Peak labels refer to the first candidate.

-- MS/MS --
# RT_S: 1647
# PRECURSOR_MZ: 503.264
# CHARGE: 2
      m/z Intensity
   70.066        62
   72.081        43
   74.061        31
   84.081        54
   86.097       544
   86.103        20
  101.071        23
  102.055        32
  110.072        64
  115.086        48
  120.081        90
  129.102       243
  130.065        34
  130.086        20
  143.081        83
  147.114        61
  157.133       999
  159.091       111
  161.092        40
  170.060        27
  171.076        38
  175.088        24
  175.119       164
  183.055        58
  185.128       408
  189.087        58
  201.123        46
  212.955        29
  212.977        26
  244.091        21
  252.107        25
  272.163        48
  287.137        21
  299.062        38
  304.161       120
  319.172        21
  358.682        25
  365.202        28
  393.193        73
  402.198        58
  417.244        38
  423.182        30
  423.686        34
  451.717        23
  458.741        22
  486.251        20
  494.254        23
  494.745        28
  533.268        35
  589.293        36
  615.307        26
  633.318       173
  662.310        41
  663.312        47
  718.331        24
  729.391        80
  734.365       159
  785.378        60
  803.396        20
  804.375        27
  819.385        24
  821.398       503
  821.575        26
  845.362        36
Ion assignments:
- 74.061: Imm-T
- 86.097: Imm-L/I
- 102.055: Imm-E
- 157.133: a2
- 161.092: internal-ST-28
- 171.076: internal-ST-18
- 175.119: y1
- 185.128: b2
- 189.087: internal-ST
- 201.123: internal-LS
- 272.163: b3
- 287.137: y2-17
- 304.161: y2
- 358.682: y6-18(2+)
- 402.198: y7-18(2+)
- 417.244: y3
- 458.741: y8-18(2+)
- 494.254: parent-18(2+)
- 494.745: parent-17(2+)
- 615.307: y5-18
- 633.318: y5
- 734.365: y6
- 803.396: y7-18
- 804.375: y7-17
- 821.398: y7
Sequences that fit:
  ALSTESIER [0.99]
Molecular formula: C41H72N12O17
Protein: Protein-serine/threonine kinase (PDK1, A0A3Q1LYU1)
Taxon: Bos taurus

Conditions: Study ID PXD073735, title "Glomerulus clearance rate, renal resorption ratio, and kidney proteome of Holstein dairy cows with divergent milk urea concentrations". The sample material stems from Bos taurus. The sample: strain: German Holstein; material: kidney cortex and medulla; medium: total mixed ration, 15% crude protein. The digesting enzyme was trypsin. Measured on Q Exactive HF.